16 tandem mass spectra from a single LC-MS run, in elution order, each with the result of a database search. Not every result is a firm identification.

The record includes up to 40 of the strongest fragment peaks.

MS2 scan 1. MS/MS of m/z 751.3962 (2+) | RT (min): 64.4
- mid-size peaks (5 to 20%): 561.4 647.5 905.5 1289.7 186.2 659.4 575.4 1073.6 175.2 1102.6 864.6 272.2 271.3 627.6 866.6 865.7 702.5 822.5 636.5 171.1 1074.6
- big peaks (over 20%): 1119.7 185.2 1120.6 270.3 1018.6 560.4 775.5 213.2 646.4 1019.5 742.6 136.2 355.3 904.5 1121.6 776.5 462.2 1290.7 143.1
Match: VIGITNEEAIS[Formyl]TAR (tentative, 60%); or VIGITNEEAIST[Formyl]AR (doubtful, 30%)
Assignments for the leading candidate: 175.2 (y1), 185.2 (a2), 213.2 (b2), 270.3 (b3), 355.3 (a4), 462.2 (y4), 560.4 (y10²⁺), 575.4 (y5), 636.5 (y12-H2O²⁺), 646.4 (y6), 647.5 (y6 iso1), 742.6 (prec-H2O²⁺), 775.5 (y7), 776.5 (y7 iso1), 904.5 (y8), 905.5 (y8 iso1), 1018.6 (y9), 1102.6 (y10-NH3), 1119.7 (y10), 1120.6 (y10 iso1), 1289.7 (y12)

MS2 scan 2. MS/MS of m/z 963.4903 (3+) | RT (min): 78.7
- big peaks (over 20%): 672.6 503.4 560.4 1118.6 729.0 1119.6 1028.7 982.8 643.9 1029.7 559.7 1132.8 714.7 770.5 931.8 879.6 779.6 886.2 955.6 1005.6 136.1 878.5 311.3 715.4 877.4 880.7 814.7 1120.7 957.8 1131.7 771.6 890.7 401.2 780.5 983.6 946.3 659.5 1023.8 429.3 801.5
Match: GFSHPVDHQLPAGITAECPTQTEIVLK (fairly confident, 90%)
Assignments: 429.3 (b4), 503.4 (b9²⁺), 643.9 (b12²⁺), 672.6 (b13²⁺), 729.0 (b14²⁺), 779.6 (b15²⁺), 877.4 (b8 or b25³⁺), 879.6 (b17²⁺), 886.2 (y17²⁺), 957.8 (prec-H2O³⁺), 1005.6 (b9), 1028.7 (y9), 1118.6 (b10), 1119.6 (b10 iso1), 1131.7 (y10), 1132.8 (y21²⁺)

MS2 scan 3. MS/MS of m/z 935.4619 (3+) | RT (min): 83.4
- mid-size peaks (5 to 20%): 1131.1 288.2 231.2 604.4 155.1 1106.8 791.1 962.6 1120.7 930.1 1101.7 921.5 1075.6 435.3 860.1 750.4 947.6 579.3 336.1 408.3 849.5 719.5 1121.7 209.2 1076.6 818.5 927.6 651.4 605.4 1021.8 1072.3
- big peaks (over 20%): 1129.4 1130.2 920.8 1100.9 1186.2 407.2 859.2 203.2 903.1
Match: VMGFIGGTSDRPAPIS[Formyl]DKEVDAIMNR (leaning, 75%)
Assignments: 203.2 (a2), 231.2 (b2), 288.2 (b3), 435.3 (b4), 604.4 (y5), 719.5 (y6), 750.4 (b15²⁺), 791.1 (y22³⁺), 818.5 (y7), 859.2 (y24³⁺), 920.8 (y16²⁺ or b18-H2O²⁺), 947.6 (y8), 1021.8 (y18²⁺), 1072.3 (y19²⁺), 1075.6 (y9), 1076.6 (y9 iso1), 1100.9 (y20²⁺ or b21²⁺), 1129.4 (y21²⁺)

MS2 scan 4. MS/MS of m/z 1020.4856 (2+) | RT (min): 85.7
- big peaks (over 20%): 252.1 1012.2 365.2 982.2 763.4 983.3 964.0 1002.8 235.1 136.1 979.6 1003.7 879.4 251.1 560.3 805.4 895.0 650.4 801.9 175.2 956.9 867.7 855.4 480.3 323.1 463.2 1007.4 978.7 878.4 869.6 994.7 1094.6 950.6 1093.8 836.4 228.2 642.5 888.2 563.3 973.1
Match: NHLN[+0.9840]GNGVEIIDISPMGCR (fairly confident, 85%); or NHLNGN[+0.9840]GVEIIDISPMGCR (doubtful, 5%)
Assignments for the leading candidate: 175.2 (y1), 235.1 (b2-NH3), 252.1 (b2), 365.2 (b3), 463.2 (b4-NH3), 480.3 (b4), 563.3 (y5), 650.4 (y6), 763.4 (y7), 878.4 (y8), 895.0 (y17²⁺)

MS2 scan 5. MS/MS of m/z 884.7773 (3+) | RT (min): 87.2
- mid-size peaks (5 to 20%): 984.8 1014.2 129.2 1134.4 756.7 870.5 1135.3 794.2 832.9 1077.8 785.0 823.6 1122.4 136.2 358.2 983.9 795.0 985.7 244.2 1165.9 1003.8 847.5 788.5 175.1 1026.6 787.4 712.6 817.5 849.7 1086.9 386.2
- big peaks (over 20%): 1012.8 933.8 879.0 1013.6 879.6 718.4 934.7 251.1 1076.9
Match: [Formyl]-EDLDKGTPTVISRPESEFTAIYR (doubtful, 30%)
Assignments: 136.2 (imm(Y)), 175.1 (y1), 251.1 (b4²⁺), 358.2 (a3), 386.2 (b3), 718.4 (y19³⁺), 756.7 (y20³⁺), 785.0 (y13²⁺), 787.4 (b7), 794.2 (y21³⁺), 879.0 (prec-H2O³⁺), 933.8 (y16²⁺), 983.9 (y17²⁺), 1012.8 (y18²⁺), 1076.9 (y19²⁺), 1134.4 (y20²⁺)

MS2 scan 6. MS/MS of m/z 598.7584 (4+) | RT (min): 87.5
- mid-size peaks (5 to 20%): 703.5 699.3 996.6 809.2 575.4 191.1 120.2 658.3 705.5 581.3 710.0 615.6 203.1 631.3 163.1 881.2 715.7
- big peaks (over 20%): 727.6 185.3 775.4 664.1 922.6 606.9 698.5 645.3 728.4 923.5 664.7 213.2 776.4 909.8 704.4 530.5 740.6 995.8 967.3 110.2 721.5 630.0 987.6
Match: VLSCGN[+0.9840]GGSHCDAMHFAEELTGR (leaning, 75%)
Assignments: 110.2 (imm(H)), 120.2 (imm(F)), 185.3 (a2), 213.2 (b2), 530.5 (y9²⁺), 575.4 (y5), 606.9 (y17³⁺ or b18³⁺), 631.3 (y11²⁺), 645.3 (y18³⁺), 658.3 (b14-H2O²⁺ or y19-H2O³⁺), 664.1 (y19³⁺), 698.5 (y20³⁺), 704.4 (y6), 705.5 (y6 iso1), 727.6 (y21³⁺), 740.6 (y13²⁺), 775.4 (y7), 809.2 (y14²⁺ or b16²⁺), 881.2 (y16²⁺), 909.8 (y17²⁺ or b18²⁺), 922.6 (y8), 923.5 (y8 iso1), 967.3 (y18²⁺), 995.8 (y19²⁺)

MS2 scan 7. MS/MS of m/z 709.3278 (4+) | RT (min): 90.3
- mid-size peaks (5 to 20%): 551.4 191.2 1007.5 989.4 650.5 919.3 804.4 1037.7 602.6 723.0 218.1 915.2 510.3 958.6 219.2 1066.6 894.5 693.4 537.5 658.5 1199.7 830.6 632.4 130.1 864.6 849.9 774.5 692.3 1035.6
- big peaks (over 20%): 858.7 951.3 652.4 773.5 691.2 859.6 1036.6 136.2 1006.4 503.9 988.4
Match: HCM[+15.9949]MN[+0.9840]GLDSIGLTLQHDDAIAAYEAK (tentative, 45%); or HCMM[+15.9949]N[+0.9840]GLDSIGLTLQHDDAIAAYEAK (tentative, 40%)
Assignments for the leading candidate: 130.1 (y1-NH3), 136.2 (imm(Y)), 218.1 (y2), 503.9 (b9²⁺), 510.3 (y4), 602.6 (y11²⁺), 652.4 (y6), 691.2 (b6), 692.3 (b6 iso1), 723.0 (y13²⁺), 773.5 (y14²⁺), 804.4 (b7), 858.7 (y16²⁺), 915.2 (y17²⁺), 919.3 (b8), 958.6 (y18²⁺), 988.4 (b9-H2O), 989.4 (b9-H2O iso1), 1006.4 (b9), 1007.5 (b9 iso1), 1035.6 (b19²⁺), 1066.6 (y10)

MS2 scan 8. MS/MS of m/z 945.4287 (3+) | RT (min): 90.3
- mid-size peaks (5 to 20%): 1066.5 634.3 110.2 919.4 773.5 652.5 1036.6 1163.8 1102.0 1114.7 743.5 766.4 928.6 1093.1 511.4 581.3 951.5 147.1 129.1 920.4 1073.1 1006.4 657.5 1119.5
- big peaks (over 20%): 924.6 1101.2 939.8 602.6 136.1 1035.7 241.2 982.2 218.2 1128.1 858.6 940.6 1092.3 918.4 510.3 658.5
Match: HCM[+15.9949]MN[+0.9840]GLDSIGLTLQHDDAIAAYEAK (tentative, 50%); or HCMM[+15.9949]N[+0.9840]GLDSIGLTLQHDDAIAAYEAK (tentative, 40%)
Assignments for the leading candidate: 129.1 (y1-H2O), 136.1 (imm(Y)), 147.1 (y1), 218.2 (y2), 241.2 (b2), 510.3 (y4), 581.3 (y5), 602.6 (y11²⁺), 634.3 (b5), 652.5 (y6), 743.5 (b14-H2O²⁺), 773.5 (y14²⁺), 858.6 (y16²⁺), 939.8 (prec-H2O³⁺), 951.5 (y9), 1006.4 (b9), 1035.7 (b19²⁺), 1066.5 (y10), 1092.3 (b20²⁺ or y21-H2O²⁺), 1101.2 (y21²⁺), 1119.5 (b10)

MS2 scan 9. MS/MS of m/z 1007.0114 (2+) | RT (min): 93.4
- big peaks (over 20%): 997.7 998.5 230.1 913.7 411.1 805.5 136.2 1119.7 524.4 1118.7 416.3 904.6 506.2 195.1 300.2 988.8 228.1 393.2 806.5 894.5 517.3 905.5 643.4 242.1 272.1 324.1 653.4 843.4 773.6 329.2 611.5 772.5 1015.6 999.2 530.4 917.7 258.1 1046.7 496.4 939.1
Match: EGHSLEQLCATAALAGEAIK as its M+1 isotope (fairly confident, 90%)
Assignments: 324.1 (b3), 393.2 (b4-H2O), 411.1 (b4), 496.4 (a5), 506.2 (b5-H2O), 517.3 (y5), 524.4 (b5), 653.4 (b6), 772.5 (y8), 843.4 (y9), 894.5 (b8), 913.7 (y18²⁺), 997.7 (prec-H2O²⁺), 1015.6 (y11), 1118.7 (y12)

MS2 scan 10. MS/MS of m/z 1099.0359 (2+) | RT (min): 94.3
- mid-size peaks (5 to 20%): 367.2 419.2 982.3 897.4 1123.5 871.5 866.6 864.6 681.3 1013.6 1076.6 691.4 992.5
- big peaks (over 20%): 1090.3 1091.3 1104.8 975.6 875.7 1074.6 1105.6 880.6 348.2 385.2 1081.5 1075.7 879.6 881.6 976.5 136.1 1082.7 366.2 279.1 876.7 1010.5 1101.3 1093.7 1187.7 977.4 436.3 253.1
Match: HN[Deamidated]NQGESELIVGNLTLNMGR (leaning, 80%)
Assignments: 253.1 (b2), 681.3 (b6), 691.4 (y6), 897.4 (b8), 975.6 (y9), 976.5 (y9 iso1), 992.5 (b9-H2O), 1010.5 (b9), 1074.6 (y10), 1075.7 (y10 iso1), 1090.3 (prec-H2O²⁺), 1123.5 (b10), 1187.7 (y11)

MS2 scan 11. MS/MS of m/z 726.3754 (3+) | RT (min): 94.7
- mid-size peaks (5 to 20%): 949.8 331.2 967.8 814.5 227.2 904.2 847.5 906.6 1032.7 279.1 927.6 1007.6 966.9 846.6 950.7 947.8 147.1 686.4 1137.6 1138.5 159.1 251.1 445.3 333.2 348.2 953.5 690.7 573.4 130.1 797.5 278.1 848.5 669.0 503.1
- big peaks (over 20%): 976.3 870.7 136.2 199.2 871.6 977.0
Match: LIGSDDQSDIALLQIQNPSK with a sodium ion in place of a proton (+21.982 Da) (unlocalised) (fairly confident, 90%)
Assignments: 130.1 (y1-NH3), 147.1 (y1), 199.2 (a2), 227.2 (b2), 331.2 (y3), 445.3 (y4), 573.4 (y5), 686.4 (y6), 797.5 (y7-NH3), 814.5 (y7), 846.6 (y15²⁺), 904.2 (y16²⁺), 927.6 (y8), 947.8 (y17²⁺), 953.5 (b9), 976.3 (y18²⁺), 1032.7 (y19²⁺), 1137.6 (b11)

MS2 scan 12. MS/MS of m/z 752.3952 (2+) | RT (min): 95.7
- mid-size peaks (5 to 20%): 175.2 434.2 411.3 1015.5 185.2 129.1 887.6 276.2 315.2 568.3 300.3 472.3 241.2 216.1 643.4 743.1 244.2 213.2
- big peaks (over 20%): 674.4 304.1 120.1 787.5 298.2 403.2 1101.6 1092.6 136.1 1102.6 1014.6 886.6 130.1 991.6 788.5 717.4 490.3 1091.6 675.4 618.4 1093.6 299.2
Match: [Formyl]-GAFVSQVLPNSSAAK (tentative, 40%)
Assignments: 120.1 (imm(F)), 129.1 (a2 or y1-H2O), 130.1 (y1-NH3), 276.2 (a3), 304.1 (b3), 403.2 (b4), 472.3 (b5-H2O), 490.3 (b5), 618.4 (b6), 674.4 (y7), 675.4 (y7 iso1), 717.4 (b7), 787.5 (y8), 788.5 (y8 iso1), 886.6 (y9), 887.6 (y9 iso1), 1014.6 (y10), 1015.5 (y10 iso1), 1101.6 (y11), 1102.6 (y11 iso1)

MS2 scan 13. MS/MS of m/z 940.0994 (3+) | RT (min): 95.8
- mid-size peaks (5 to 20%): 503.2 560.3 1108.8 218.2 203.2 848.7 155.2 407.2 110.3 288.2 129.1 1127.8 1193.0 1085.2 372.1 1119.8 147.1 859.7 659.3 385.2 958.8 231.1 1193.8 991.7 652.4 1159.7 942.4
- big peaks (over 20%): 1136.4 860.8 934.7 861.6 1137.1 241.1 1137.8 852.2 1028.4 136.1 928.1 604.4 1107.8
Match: HCMMN[+0.9840]GLDSIGLTLQHDDAIAAYEAK (tentative, 45%); or HCMMNGLDSIGLTLQ[+0.9840]HDDAIAAYEAK (doubtful, 10%)
Assignments for the leading candidate: 129.1 (y1-H2O), 136.1 (imm(Y)), 147.1 (y1), 218.2 (y2), 241.1 (b2), 372.1 (b3), 503.2 (b4), 652.4 (y6), 934.7 (b17²⁺), 958.8 (y18²⁺), 1119.8 (b21²⁺)

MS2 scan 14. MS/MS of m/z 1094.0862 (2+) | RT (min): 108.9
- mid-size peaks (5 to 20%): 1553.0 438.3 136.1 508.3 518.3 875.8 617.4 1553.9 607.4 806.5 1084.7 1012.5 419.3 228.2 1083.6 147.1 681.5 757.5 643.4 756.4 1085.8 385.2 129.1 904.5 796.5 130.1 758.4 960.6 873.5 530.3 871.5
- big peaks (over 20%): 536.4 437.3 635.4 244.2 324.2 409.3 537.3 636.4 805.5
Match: [Formyl]-HTGLVVPLDAANVDTDAIIPK (tentative, 40%)
Assignments: 129.1 (y1-H2O), 147.1 (y1), 244.2 (y2), 324.2 (b3), 409.3 (a4), 419.3 (b4-H2O), 437.3 (b4), 438.3 (b4 iso1), 508.3 (a5), 518.3 (b5-H2O), 536.4 (b5), 537.3 (b5 iso1), 607.4 (a6), 617.4 (b6-H2O), 635.4 (b6), 636.4 (b6 iso1), 757.5 (y7), 960.6 (b9), 1553.0 (y15), 1553.9 (y15 iso1)

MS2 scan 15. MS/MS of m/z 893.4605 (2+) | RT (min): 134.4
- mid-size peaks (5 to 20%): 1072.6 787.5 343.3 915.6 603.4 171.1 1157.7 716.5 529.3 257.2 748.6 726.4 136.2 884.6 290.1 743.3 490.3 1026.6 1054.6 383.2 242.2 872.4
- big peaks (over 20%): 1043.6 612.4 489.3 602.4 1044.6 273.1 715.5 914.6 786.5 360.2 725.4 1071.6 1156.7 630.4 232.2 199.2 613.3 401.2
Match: [Formyl]-MLQQTIEQALLEQGR (fairly confident, 85%)
Mass error: -1.5 ppm; Explained intensity: 87%; Bond coverage: 12 of 14
Assignments: 232.2 (y2), 273.1 (b2), 343.3 (y3-NH3), 360.2 (y3), 383.2 (b3-H2O), 401.2 (b3), 489.3 (y4), 490.3 (y4 iso1), 529.3 (b4), 602.4 (y5), 603.4 (y5 iso1), 612.4 (b5-H2O), 630.4 (b5), 715.5 (y6), 716.5 (y6 iso1), 725.4 (b6-H2O), 748.6 (y13-H2O²⁺), 786.5 (y7), 787.5 (y7 iso1), 872.4 (b7), 884.6 (prec-H2O²⁺), 914.6 (y8), 915.6 (y8 iso1), 1026.6 (y9-NH3), 1043.6 (y9), 1044.6 (y9 iso1), 1054.6 (b9-NH3), 1071.6 (b9), 1072.6 (b9 iso1), 1156.7 (y10), 1157.7 (y10 iso1)

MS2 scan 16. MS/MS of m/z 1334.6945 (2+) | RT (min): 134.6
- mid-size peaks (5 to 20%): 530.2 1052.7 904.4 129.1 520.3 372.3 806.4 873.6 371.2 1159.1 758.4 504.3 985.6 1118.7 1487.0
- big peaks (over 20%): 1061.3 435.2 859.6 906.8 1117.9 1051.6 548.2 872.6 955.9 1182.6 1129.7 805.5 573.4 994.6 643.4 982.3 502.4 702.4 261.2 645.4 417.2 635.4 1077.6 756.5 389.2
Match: [Formyl]-SFGDIPLVHGMPFISGIGIEALQNK (tentative, 55%); or S[Formyl]FGDIPLVHGMPFISGIGIEALQNK (doubtful, 30%)
Assignments for the leading candidate: 129.1 (y1-H2O), 261.2 (y2), 371.2 (y3-H2O), 372.3 (y3-NH3), 389.2 (y3), 417.2 (b4-H2O), 435.2 (b4), 502.4 (y4), 520.3 (a5), 530.2 (b5-H2O), 548.2 (b5), 573.4 (y5), 645.4 (b6), 702.4 (y6), 758.4 (b7), 872.6 (y8), 873.6 (y8 iso1), 906.8 (y17²⁺), 955.9 (y18²⁺), 985.6 (y9), 994.6 (b9), 1051.6 (b10), 1052.7 (b10 iso1), 1061.3 (y20²⁺), 1117.9 (y21²⁺), 1129.7 (y11), 1182.6 (b11), 1487.0 (y14)

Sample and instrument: Proteins were cut into peptides with trypsin. MS2 spectra: HCD, acquired on Orbitrap Fusion. MS2 resolution: low (0.5 m/z tolerance).